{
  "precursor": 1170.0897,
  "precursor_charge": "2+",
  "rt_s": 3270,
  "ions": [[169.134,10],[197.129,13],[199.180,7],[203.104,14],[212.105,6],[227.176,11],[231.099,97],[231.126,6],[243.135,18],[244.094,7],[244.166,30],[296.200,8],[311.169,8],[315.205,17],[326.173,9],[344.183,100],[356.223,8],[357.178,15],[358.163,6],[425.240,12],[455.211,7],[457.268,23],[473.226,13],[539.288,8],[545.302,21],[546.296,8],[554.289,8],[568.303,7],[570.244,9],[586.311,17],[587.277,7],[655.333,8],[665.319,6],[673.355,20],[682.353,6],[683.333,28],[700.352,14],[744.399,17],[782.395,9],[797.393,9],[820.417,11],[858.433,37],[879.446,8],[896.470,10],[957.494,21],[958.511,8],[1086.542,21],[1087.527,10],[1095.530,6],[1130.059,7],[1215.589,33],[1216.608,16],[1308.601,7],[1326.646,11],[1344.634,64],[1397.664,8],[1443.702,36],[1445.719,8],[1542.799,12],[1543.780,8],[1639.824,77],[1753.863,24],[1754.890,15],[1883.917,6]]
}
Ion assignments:
169.134,int. PV-28
197.129,int. PV
199.180,int. II-28
203.104,a2
212.105,int. NP
227.176,int. II
231.099,b2
243.135,int. EI
244.094,int. EN
244.166,y2
296.200,int. PVV
315.205,y3
326.173,b3-18
344.183,b3
357.178,int. IEN
358.163,int. VEE
425.240,int. PVVE
457.268,b4
545.302,y5
568.303,b5-18
586.311,b5
655.333,y6-18
673.355,y6
682.353,b6-18
683.333,b6-17
700.352,b6
744.399,y7
820.417,y15^2
858.433,y8
879.446,b8-17
896.470,b8
957.494,y9
1086.542,y10
1215.589,y11
1344.634,y12
1443.702,y13
1639.824,y15
1753.863,y16
Leading candidate: TEIIENPVVEEEVNAQTEAPK
How sure: high, 99%
Mods: none; Chemical formula: C100H163N25O39; Monoisotopic mass: 2338.1540 Da; Explained intensity: 79%; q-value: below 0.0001; Protein: Homoaconitase, mitochondrial (LYS4, P49367); Location: 479-499

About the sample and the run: The sample derives from Saccharomyces cerevisiae. Sample conditions: material: mitochondria; genotype: wild type; method: Orbitrap Exploris 480, DDA positive mode. Protein cleavage by trypsin. How were the ions fragmented? By HCD.